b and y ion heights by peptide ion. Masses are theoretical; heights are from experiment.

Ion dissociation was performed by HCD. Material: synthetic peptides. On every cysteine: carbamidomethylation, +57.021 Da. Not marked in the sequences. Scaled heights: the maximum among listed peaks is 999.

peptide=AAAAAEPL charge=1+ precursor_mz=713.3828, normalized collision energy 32
132.102 170 y1
143.081 170 b2
214.119 599 b3
229.155 999 y2
285.156 699 b4
356.193 500 b5
358.197 60 y3
485.235 280 b6

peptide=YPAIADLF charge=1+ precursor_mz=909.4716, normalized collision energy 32
261.123 370 b2
279.170 60 y2
332.160 999 b3
445.245 260 b4
516.282 140 b5
631.309 380 b6
744.393 80 b7
746.408 60 y7

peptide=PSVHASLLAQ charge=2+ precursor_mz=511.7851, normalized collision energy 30
147.076 999 y1
218.114 639 y2
290.148 70 b6^2
331.198 40 y3
346.690 190 b7^2
403.232 220 b8^2
421.219 130 b4
438.751 80 b9^2
492.257 110 b5
579.289 90 b6
692.373 400 b7
805.457 609 b8
876.494 370 b9

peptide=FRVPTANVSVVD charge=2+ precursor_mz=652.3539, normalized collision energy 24
233.113 679 y2
304.177 37 b2
332.182 49 y3
393.716 37 b7^2
403.245 49 b3
419.214 49 y4
443.251 234 b8^2
486.767 308 b9^2
518.282 49 y5
536.301 432 b10^2
585.835 333 b11^2
601.346 25 b5
672.383 49 b6
786.426 136 b7
885.494 234 b8
901.463 37 y9
972.526 284 b9
1000.531 12 y10
1071.595 999 b10

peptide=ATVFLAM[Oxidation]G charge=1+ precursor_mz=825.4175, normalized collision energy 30
223.075 695 y2
272.160 256 b3
294.112 999 y3
407.196 926 y4
419.229 938 b4
532.313 804 b5
554.264 950 y5
603.350 670 b6
653.333 329 y6
750.385 341 b7

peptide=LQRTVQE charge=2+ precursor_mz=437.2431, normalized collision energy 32
148.060 599 y1
242.150 110 b2
276.119 100 y2
398.251 310 b3
499.299 519 b4
598.367 999 b5
632.336 559 y5
726.426 290 b6
760.395 659 y6

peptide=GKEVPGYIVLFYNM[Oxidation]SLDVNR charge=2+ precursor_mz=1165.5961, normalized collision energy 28
175.119 67 y1
186.124 266 b2
289.162 133 y2
315.166 333 b3
388.230 266 y3
414.235 999 b4
503.257 133 y4
703.373 133 y6
731.372 133 b7
844.456 200 b8
943.525 200 b9
958.982 133 y16^2
964.452 133 y8
1056.609 200 b10
1127.515 200 y9
1203.677 67 b11
1274.583 200 y10
1387.667 200 y11

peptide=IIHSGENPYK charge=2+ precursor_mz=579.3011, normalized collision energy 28
147.113 30 y1
227.175 40 b2
364.234 130 b3
407.229 30 y3
424.717 20 b8^2
451.266 30 b4
466.217 999 y8^2
521.272 20 y4
522.759 140 y9^2
707.336 80 y6
751.373 80 b7
794.368 260 y7
931.427 240 y8
1011.489 20 b9

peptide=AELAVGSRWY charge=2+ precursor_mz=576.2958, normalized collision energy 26
182.081 60 y1
201.087 390 b2
314.171 390 b3
368.160 30 y2
384.195 60 y6^2
385.208 370 b4
392.719 20 b8^2
476.256 90 y8^2
484.277 120 b5
524.262 30 y3
541.298 20 b6
611.294 120 y4
668.315 999 y5
767.383 679 y6
784.431 100 b8
838.421 539 y7
951.505 240 y8
970.510 50 b9